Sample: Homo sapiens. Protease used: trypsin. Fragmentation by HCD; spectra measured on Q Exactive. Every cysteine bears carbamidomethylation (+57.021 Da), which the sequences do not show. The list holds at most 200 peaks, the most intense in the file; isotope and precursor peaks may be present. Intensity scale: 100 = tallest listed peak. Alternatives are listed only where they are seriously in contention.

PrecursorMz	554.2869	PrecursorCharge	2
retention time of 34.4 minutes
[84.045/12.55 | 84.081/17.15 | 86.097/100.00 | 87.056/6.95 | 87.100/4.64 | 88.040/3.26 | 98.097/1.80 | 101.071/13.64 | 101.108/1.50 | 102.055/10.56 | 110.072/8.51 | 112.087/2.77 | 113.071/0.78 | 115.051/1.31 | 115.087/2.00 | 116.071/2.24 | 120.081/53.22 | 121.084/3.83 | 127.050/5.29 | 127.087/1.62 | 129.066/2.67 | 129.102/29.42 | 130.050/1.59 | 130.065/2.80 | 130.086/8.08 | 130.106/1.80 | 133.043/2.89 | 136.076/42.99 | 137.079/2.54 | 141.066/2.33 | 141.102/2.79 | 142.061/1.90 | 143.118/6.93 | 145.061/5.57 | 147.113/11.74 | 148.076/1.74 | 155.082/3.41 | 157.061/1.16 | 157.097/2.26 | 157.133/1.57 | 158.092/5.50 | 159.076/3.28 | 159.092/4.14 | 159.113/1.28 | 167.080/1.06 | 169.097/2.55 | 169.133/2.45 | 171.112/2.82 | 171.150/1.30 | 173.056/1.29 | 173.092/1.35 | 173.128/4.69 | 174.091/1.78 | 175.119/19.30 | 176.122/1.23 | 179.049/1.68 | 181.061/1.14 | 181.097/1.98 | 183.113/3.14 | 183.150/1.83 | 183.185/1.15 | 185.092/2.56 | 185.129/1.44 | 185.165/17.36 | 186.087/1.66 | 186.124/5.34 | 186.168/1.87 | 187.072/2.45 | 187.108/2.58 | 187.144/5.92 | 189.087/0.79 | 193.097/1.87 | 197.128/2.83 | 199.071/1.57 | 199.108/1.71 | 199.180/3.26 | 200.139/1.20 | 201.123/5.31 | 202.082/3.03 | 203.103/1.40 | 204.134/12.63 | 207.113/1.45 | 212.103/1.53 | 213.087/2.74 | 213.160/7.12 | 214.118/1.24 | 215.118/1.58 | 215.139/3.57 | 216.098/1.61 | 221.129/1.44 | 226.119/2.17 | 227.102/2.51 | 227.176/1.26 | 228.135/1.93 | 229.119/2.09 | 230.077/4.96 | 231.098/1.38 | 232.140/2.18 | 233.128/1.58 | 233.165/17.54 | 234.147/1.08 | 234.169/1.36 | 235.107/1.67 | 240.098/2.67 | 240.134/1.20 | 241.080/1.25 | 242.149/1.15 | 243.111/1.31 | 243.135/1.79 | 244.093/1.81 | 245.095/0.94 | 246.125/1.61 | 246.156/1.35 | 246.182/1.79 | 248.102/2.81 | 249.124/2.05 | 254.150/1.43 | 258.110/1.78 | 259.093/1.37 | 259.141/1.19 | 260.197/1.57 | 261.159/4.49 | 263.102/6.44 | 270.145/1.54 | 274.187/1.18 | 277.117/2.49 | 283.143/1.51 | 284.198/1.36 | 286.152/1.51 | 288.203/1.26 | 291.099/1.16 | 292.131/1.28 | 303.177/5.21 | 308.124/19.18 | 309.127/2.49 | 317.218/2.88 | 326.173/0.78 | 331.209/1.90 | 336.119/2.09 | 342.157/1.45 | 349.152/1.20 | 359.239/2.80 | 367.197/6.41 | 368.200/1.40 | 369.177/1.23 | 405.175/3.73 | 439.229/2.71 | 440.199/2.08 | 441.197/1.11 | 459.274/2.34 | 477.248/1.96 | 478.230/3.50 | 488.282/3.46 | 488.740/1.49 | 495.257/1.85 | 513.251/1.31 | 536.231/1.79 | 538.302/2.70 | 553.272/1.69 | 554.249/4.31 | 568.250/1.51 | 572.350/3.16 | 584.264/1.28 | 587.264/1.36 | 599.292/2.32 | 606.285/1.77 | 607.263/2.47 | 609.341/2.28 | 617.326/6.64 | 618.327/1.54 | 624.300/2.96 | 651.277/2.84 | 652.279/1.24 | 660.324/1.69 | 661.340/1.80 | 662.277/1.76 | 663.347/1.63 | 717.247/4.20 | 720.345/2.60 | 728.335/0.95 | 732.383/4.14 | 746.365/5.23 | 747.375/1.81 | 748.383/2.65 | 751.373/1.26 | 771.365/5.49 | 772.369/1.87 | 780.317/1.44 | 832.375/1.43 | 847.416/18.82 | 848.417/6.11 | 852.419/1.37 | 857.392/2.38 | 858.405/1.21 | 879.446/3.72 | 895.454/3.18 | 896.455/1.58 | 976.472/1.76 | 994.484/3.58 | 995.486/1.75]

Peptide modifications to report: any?
No modification to report.

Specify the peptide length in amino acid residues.
9 amino acid residues.

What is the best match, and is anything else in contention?
LFTEEELAR
Confidence: near certain
Not ruled out: none

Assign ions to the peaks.
175.119 y1, 246.156 y2, 359.239 y3, 488.282 y4, 617.326 y5, 746.365 y6, 847.416 y7, 994.484 y8, 261.159 b2, 158.092 y1-17, 976.472 y8-18, 488.740 y8-18(2+), 233.165 a2, 84.045 immonium E-18, 86.097 immonium L/I, 102.055 immonium E, 112.087 immonium R-17, 120.081 immonium F, 87.100 immonium L/I+i, 121.084 immonium F+i, 176.122 y1+i, 234.169 a2+i, 618.327 y5+i, 747.375 y6+i, 848.417 y7+i, 995.486 y8+i

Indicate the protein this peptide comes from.
Neudesin (NENF, Q9UMX5), residues 46 to 54.